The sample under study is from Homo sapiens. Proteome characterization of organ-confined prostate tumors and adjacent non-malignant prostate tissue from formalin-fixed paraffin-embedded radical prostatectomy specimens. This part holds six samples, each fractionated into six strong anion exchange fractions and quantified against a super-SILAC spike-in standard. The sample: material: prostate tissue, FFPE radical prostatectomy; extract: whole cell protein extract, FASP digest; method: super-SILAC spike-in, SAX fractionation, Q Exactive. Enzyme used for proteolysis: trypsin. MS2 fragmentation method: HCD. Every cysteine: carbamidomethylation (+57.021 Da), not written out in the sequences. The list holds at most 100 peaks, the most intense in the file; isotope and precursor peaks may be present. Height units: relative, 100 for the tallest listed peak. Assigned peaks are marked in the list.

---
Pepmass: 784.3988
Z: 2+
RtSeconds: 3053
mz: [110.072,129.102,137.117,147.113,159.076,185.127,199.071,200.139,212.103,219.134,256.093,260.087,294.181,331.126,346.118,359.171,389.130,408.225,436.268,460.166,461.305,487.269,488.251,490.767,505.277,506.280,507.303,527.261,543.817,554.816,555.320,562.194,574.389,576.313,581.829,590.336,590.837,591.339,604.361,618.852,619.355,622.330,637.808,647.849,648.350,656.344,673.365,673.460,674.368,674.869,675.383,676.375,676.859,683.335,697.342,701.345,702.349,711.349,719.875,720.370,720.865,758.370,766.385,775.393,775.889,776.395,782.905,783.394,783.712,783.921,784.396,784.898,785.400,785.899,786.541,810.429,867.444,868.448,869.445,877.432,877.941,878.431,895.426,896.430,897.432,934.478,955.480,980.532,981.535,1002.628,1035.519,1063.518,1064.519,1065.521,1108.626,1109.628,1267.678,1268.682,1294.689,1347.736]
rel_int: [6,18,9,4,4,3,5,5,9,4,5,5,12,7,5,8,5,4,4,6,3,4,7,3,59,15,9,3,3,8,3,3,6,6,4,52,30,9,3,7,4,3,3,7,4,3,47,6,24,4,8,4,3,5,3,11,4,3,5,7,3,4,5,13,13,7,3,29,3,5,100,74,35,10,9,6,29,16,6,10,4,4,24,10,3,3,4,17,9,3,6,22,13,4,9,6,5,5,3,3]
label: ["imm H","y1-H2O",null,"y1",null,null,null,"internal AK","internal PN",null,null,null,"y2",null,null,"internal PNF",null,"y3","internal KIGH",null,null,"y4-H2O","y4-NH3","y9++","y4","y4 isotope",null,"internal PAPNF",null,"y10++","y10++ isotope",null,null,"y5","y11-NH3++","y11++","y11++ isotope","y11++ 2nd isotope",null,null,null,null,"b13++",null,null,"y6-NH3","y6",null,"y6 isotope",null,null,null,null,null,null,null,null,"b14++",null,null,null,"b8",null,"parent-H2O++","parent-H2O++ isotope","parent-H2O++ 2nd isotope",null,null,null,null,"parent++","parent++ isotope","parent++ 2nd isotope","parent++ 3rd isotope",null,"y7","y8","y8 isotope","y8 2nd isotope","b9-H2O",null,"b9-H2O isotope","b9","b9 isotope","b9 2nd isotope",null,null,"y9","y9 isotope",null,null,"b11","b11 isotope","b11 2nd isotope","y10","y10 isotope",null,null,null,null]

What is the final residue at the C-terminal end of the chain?
K = lysine.

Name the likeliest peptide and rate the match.
(+43.01)-SSGNAKIGHPAPNFK, probable, 90%

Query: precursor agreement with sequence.
The computed m/z is 784.4024; the error is therefore -4.6 ppm.